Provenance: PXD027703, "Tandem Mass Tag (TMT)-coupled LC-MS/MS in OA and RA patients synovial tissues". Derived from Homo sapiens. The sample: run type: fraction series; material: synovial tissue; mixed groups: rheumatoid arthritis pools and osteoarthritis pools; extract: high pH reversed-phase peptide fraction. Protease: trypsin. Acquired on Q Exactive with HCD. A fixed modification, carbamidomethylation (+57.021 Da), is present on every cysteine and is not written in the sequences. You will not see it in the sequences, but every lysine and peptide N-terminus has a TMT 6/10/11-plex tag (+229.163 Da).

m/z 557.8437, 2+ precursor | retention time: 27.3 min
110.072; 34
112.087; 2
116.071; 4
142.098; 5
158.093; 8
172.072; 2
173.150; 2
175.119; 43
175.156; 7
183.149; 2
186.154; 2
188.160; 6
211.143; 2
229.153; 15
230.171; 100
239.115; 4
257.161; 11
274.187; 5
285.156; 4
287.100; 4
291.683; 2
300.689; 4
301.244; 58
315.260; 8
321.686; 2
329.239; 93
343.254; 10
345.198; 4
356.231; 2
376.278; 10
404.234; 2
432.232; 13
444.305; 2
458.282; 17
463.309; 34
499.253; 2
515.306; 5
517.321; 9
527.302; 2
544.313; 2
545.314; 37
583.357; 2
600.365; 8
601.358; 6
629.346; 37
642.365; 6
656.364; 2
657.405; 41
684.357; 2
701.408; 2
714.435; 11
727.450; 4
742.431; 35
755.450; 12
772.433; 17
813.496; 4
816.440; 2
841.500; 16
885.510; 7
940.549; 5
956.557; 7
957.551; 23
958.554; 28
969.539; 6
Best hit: IDGNLVVR (99%)
Modifications: only the fixed ones
Intensity explained: 44%
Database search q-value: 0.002
Source protein: NADH-cytochrome b5 reductase 3 (CYB5R3, P00387)
Position in protein: 85-92
Observed mass: 1113.673 Da
Order not shown by the fragments: none
Explained peaks:
y1	175.119
y2	274.187
y6	657.405
y7	772.433
b1	343.254
b2	458.282
b3	515.306
b4	629.346
b5	742.431
b6	841.500
y1-NH3	158.093
y2-NH3	257.161
y3-NH3	356.231
y5-NH3	583.357
a1	315.260
a5	714.435
internal-GNL	285.156
internal-DGN	287.100
imm. R-NH3	112.087
tag ion	230.171